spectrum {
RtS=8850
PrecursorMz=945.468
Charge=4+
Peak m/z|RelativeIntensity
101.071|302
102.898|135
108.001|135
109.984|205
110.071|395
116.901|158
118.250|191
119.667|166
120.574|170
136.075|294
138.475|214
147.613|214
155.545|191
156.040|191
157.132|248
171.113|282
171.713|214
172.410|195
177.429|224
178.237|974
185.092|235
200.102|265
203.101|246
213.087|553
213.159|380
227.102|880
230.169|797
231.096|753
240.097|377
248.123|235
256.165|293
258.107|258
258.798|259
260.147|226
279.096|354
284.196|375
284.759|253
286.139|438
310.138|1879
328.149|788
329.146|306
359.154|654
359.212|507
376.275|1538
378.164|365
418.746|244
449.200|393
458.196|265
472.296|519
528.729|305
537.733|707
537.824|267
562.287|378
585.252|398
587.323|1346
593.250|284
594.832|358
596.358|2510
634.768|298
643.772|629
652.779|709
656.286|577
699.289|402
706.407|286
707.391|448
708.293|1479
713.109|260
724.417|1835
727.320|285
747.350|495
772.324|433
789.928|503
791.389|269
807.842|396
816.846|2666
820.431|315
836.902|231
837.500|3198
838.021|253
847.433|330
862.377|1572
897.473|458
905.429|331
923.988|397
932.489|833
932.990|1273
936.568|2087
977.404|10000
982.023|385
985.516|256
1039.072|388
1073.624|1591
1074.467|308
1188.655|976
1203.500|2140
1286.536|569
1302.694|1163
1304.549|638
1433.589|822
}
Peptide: (tmt)-ELDC(cam)DDPETEQAALVAVDYINN(deam)HVLQGYK(tmt)
ID confidence: 98%
Formula: C159[13C]8H258N38[15N]2O57S
Protein match: Alpha-2-HS-glycoprotein (AHSG, A0ABI7YYG7)
Location: 29-57
Protein's organism: Felis catus
Order not fixed by the main ion series: Q11-L14, A16-V17, Y19-I20, G27-Y28
Matched peaks: {"376.275": "y1", "596.358": "y3", "724.417": "y4", "837.500": "y5", "936.568": "y6", "1073.624": "y7", "1188.655": "y8", "594.832": "y8^2+", "1302.694": "y9", "789.928": "y11^2+", "847.433": "y12^2+", "932.489": "y14^2+", "982.023": "y15^2+", "359.212": "b1", "472.296": "b2", "587.323": "b3", "747.350": "b4", "862.377": "b5", "977.404": "b6", "1074.467": "b7", "1203.500": "b8", "1304.549": "b9", "1433.589": "b10", "706.407": "y4-H2O", "707.391": "y4-NH3", "1286.536": "b9-H2O", "171.113": "int VA", "185.092": "int DP-CO", "200.102": "int QA", "203.101": "int ET-CO", "213.087": "int DP", "213.159": "int LV", "227.102": "int PE", "231.096": "int ET", "240.097": "int EQ-H2O", "256.165": "int AAL", "258.107": "int EQ", "279.096": "int DY", "284.196": "int ALV", "286.139": "int AVD", "310.138": "int PET-H2O", "328.149": "int PET", "329.146": "int EQA", "359.154": "int TEQ", "378.164": "int VDY", "449.200": "int AVDY", "585.252": "int PETEQ", "656.286": "int PETEQA", "101.071": "imm. Q", "110.071": "imm. H", "136.075": "imm. Y", "230.169": "cleaved tag", "932.990": "y14^2+ iso1"}

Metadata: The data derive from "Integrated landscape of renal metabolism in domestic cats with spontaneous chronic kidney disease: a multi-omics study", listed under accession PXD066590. The sample material stems from Felis catus. Proteolytic enzyme: trypsin. Acquired on Orbitrap Fusion Lumos.